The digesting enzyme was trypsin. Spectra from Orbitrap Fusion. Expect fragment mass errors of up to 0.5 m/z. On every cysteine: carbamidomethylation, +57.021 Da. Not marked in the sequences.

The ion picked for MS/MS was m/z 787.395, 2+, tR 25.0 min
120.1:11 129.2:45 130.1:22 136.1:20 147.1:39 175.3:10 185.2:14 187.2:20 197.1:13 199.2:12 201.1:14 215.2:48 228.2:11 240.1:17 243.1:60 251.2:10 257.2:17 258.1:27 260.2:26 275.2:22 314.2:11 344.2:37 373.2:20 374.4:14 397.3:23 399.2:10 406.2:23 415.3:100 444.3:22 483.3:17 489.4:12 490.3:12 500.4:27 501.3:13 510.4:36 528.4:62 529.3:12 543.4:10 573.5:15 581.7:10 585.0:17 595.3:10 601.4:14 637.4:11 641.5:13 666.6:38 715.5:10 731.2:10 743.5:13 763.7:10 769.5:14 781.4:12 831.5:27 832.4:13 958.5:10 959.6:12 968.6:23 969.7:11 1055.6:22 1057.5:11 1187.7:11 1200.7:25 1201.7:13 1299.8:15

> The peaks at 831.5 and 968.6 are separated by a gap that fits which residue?
For a gap of 137.1, the match is histidine (H), with residue mass 137.1.

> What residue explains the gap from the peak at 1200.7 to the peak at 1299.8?
Subtraction gives 99.1, which matches the residue mass of valine (V) (99.1).

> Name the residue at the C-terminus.
It is lysine (K).

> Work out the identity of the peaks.
* 147.1 = y1
* 275.2 = y2
* 489.4 = y4
* 831.5 = y8
* 968.6 = y9
* 1055.6 = y10
* 528.4 = y10^2+
* 585.0 = y11^2+
* 666.6 = y12^2+
* 731.2 = y13^2+
* 243.1 = b2
* 406.2 = b3
* 743.5 = b6
* 1200.7 = b11
* 1299.8 = b12
* 129.2 = y1-H2O
* 257.2 = y2-H2O
* 258.1 = y2-NH3
* 215.2 = a2
* 715.5 = a6
* 136.1 = immonium Y
* 832.4 = y8 iso1
* 969.7 = y9 iso1
* 1201.7 = b11 iso1

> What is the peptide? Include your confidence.
IEYLSHGGLDDVQK
Match probability: 0.99

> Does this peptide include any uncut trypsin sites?
No missed cleavages.

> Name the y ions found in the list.
y1, y2, y4, y8, y9, y10, y11, y12 and y13.

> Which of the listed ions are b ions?
b2, b3, b6, b11 and b12.

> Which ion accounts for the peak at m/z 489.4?
m/z 489.4 is y4: the last 4 residues (DVQK), charge 1+.